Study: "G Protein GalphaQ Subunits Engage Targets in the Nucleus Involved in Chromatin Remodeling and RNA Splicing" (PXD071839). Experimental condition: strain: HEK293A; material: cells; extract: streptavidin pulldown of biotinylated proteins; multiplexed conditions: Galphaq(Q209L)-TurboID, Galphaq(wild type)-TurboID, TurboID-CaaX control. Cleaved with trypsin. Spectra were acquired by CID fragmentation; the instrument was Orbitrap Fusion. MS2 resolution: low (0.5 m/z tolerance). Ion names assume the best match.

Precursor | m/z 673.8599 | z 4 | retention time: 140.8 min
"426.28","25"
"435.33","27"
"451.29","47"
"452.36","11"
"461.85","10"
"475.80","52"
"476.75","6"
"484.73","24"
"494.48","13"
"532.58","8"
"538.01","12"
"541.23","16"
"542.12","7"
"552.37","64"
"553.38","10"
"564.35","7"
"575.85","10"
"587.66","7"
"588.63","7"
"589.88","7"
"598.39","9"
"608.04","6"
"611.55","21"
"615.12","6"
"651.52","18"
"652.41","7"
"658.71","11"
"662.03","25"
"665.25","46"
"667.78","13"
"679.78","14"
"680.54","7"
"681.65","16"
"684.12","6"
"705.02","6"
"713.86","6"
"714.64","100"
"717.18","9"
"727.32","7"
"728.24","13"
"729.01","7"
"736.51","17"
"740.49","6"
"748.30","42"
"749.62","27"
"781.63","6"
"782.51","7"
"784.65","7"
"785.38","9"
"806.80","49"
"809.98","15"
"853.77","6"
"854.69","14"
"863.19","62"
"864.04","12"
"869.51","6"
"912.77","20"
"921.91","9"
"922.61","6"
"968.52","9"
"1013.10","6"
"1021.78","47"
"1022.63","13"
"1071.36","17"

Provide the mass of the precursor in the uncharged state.
Applying (m/z − 1.00728) × 4 yields 2691.410 Da.

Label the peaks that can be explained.
  451.29 y1 +K[TMTpro]
  552.37 y2 +T
  651.52 y3 +V
  611.55 y8++
  667.78 y9++ +I
  749.62 y10++ +Y
  806.80 y11++ +N
  863.19 y12++ +L
  575.85 y12+++
  912.77 y13++ +V
  869.51 b5
  968.52 b6 +V
  679.78 b9++ +LNY
  736.51 b10++ +I
  809.98 b11++ +F
  921.91 b13++ +SH
  1021.78 b15++ +AQ
  1071.36 b16++ +V
  538.01 y7++ or y11+++
  452.36 y1 isotope
  553.38 y2 isotope
  652.41 y3 isotope

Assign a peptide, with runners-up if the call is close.
[TMTpro]-SDM[Oxidation]NTVLNYIFSHAQVTK[TMTpro] 0.99

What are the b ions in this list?
b5, b6, b9, b10, b11, b13, b15 and b16.

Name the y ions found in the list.
y1, y2, y3, y8, y9, y10, y11, y12 and y13.

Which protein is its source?
Acetyl-CoA carboxylase 1 (ACACA, Q13085), residues 1019 to 1036.

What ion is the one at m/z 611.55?
Identity of m/z 611.55: y8++ - the last 8 residues (FSHAQVTK), charge 2+.